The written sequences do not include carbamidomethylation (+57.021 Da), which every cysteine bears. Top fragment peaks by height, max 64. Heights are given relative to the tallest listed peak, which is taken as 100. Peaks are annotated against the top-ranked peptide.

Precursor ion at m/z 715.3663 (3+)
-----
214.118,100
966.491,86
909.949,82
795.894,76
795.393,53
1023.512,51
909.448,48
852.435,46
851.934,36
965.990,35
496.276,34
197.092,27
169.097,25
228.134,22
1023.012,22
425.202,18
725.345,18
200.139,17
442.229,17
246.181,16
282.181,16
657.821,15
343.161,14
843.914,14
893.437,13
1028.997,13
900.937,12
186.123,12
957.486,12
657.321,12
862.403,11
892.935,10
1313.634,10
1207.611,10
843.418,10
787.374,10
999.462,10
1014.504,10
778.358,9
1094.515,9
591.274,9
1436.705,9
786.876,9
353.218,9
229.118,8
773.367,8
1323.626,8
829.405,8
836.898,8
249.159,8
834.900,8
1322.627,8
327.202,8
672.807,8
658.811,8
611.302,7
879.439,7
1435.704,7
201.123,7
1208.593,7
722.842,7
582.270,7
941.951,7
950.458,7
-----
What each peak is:
m/z 246.181: y2 +VK
m/z 496.276: y4 +SY
m/z 611.302: y5 +D
m/z 725.345: y6 +N
m/z 862.403: y7 +H
m/z 999.462: y8 +H
m/z 1313.634: y11 +ASR
m/z 657.321: y11++
m/z 795.393: y13++ +YL
m/z 851.934: y14++ +I
m/z 909.448: y15++ +D
m/z 965.990: y16++ +L
m/z 1023.012: y17++ +N
m/z 214.118: b2 +VN
m/z 327.202: b3 +L
m/z 442.229: b4 +D
m/z 786.876: y13-NH3++
m/z 843.418: y14-NH3++
m/z 900.937: y15-NH3++
m/z 1014.504: y17-NH3++
m/z 197.092: b2-NH3
m/z 425.202: b4-NH3
m/z 186.123: a2
m/z 200.139: int(NL-CO)
m/z 201.123: int(LD-CO)
m/z 228.134: int(NL)
m/z 229.118: int(LD)
m/z 343.161: int(NLD)
m/z 657.821: y11++ isotope
m/z 787.374: y13-NH3++ isotope
m/z 795.894: y13++ isotope
m/z 843.914: y14-NH3++ isotope
m/z 852.435: y14++ isotope
m/z 909.949: y15++ isotope
m/z 1023.512: y17++ isotope
Ranked matches:
1) VNLDIYLASRHHNDSYVK (confident)
PTMs: none
Formula: C95H146N28O29
Calculated monoisotopic mass: 2143.0811 Da
Matched intensity: 72%
Cleavages seen: 12 of 17
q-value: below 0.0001
Source protein: Porin (Fjoh_1779, A5FJ03)
Protein's organism: Flavobacterium johnsoniae
Neutral mass: 2143.077 Da

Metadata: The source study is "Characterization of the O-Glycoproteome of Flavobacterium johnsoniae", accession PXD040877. The biological material was derived from Flavobacterium johnsoniae UW101. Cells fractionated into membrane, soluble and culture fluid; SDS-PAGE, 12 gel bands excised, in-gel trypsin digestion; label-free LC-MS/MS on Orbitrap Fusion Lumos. Sample details: strain: UW101; extract: SDS-PAGE gel bands, trypsin digest. Digested with trypsin. The experiment used Orbitrap Fusion Lumos as its mass spectrometer.